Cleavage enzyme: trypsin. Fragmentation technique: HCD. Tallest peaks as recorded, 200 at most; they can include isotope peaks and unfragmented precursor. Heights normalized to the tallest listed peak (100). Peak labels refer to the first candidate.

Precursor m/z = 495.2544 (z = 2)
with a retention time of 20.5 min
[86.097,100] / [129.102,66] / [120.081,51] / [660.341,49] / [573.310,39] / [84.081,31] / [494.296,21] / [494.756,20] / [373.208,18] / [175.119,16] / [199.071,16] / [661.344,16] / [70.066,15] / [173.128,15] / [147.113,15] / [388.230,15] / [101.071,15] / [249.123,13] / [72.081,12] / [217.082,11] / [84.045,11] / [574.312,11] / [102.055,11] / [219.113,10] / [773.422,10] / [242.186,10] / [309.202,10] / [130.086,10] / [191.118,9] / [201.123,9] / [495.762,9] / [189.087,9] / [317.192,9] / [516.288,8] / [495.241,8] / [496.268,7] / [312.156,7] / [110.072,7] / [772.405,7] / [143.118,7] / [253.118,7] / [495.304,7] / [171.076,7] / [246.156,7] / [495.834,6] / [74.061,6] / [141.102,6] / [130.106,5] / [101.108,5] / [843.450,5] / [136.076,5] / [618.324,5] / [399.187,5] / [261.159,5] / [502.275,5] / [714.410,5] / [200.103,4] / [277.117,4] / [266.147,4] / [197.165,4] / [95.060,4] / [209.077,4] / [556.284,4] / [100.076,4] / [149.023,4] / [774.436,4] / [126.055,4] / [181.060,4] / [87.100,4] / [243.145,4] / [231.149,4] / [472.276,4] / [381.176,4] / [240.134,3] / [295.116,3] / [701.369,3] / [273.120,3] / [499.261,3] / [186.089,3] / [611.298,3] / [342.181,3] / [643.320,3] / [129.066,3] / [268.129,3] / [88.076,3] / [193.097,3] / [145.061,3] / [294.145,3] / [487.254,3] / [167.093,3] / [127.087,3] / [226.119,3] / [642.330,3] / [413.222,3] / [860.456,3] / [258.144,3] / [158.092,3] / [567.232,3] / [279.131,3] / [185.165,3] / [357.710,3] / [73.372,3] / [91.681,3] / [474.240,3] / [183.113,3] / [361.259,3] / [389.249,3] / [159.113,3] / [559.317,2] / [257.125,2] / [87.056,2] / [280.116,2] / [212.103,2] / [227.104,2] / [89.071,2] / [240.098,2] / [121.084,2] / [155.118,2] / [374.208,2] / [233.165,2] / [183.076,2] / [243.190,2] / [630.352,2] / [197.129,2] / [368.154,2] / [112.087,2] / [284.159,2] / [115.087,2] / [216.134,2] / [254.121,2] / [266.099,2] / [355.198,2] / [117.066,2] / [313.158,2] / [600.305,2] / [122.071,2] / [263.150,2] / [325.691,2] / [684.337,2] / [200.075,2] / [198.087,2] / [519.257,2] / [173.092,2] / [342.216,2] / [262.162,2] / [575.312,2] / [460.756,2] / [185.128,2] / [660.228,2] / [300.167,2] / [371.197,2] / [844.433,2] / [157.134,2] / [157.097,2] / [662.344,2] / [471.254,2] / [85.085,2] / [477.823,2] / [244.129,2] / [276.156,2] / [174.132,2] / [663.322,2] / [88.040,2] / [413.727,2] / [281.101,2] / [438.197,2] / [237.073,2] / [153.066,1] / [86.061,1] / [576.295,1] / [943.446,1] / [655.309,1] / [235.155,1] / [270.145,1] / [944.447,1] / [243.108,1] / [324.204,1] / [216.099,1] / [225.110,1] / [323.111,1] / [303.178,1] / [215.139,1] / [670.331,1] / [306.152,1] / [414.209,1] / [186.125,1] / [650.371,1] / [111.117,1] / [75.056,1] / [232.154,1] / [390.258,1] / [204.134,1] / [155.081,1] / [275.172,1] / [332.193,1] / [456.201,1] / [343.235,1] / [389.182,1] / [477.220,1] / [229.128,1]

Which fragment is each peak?
y1 +R 175.12
y2 +A 246.16
y3 +A 317.19
y4 +A 388.23
y5 +Q 516.29
y6 +G 573.31
y7 +S 660.34
y8 +L 773.42
y9 +S 860.46
b2 +ES 217.08
y1-NH3 158.09
y2-NH3 229.13
y3-NH3 300.17
y5-NH3 499.26
y6-NH3 556.28
y7-H2O 642.33
y7-NH3 643.32
b2-H2O 199.07
b3-H2O 312.16
b4-H2O 399.19
b7-H2O 655.31
a1 102.06
a2 189.09
internal LSG-H2O 240.13
internal GQA 257.13
internal LSG 258.14
internal SGQ 273.12
immonium E-H2O 84.05
immonium L/I 86.10
immonium Q 101.07
immonium R-NH3 112.09
immonium L/I M+1 87.10
b2-H2O M+1 200.08
b3-H2O M+1 313.16
y6 M+1 574.31
y6 M+2 575.31
y7 M+1 661.34
y7 M+2 662.34

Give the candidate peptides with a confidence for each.
ESLSGQAAAR (confident)

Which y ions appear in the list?
y1, y2, y3, y4, y5, y6, y7, y8 and y9.